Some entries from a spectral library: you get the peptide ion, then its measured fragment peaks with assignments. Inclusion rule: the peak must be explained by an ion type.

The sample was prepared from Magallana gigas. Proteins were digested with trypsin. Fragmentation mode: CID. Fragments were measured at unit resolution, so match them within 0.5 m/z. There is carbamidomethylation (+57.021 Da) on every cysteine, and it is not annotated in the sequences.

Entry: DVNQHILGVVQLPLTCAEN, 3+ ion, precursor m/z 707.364
488.9 839 b9^2+
538.3 233 b10^2+
602.5 350 b11^2+
659.2 999 b12^2+
804.4 513 y7
896.6 239 y16^2+
917.5 262 y8
930.2 529 b17^2+
953.3 250 y17^2+
976.6 242 b9
994.7 864 b18^2+
1144.5 913 y10
1145.7 325 y10 13C
Confidence: very high